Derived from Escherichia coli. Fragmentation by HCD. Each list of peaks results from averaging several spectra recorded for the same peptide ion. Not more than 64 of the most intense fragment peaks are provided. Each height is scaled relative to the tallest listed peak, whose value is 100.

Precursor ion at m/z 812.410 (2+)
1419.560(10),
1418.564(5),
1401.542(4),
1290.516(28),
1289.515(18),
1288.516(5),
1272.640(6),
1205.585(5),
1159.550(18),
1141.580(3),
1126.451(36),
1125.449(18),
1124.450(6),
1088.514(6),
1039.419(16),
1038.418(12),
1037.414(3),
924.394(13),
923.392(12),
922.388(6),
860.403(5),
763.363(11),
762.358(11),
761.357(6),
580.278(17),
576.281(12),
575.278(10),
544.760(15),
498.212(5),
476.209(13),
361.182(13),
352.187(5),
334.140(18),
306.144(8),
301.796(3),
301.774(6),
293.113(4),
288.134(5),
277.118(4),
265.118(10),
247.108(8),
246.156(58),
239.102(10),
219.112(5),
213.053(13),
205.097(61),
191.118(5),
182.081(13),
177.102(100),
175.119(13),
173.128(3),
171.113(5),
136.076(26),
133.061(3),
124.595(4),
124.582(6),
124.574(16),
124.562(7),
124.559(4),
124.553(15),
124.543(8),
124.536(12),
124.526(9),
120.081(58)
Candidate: IAGHHSQEIDAILGY [strong]
PTMs: none
Formula: C72H110N20O23
Calculated mass: 1622.8053 Da
Explained intensity: 14%
Order not fixed by the main ion series: I1-E8, I9-D10
Annotation: imm Y (136.076), b11 (1159.550), b11^2+ (580.278), b10^2+ (544.760), y1 (182.081), y2 (239.102), b10 (1088.514), b12 (1272.640), y3 (352.187), b8 (860.403)